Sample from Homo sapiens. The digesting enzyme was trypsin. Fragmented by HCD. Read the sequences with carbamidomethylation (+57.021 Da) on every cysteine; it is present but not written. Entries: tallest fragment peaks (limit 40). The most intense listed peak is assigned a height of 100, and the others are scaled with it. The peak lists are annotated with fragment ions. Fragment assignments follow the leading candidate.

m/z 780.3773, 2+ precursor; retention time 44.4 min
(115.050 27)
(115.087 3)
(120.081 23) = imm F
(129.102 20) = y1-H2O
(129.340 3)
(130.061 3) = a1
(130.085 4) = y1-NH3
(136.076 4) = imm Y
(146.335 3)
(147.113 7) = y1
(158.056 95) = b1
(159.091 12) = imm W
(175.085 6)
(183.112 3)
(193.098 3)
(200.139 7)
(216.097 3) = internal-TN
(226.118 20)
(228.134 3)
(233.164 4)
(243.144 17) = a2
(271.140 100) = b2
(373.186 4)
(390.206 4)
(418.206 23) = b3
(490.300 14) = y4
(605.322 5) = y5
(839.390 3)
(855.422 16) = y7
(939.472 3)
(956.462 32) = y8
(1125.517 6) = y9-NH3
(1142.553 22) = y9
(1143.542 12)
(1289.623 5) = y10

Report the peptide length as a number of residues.
A total of 12 residues.

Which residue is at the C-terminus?
It is lysine (K).

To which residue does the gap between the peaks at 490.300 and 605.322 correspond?
The step is 115.022; aspartate (D) has residue mass 115.027 and matches it.

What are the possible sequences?
1) (carb)-NLFWTSYDTNKK - 99%

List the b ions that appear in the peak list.
b1, b2 and b3.

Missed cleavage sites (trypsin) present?
1 missed: after K11.

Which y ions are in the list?
y1, y4, y5, y7, y8, y9 and y10.

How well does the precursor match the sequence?
The calculated value is m/z 780.3781, and the resulting error is -1.0 ppm.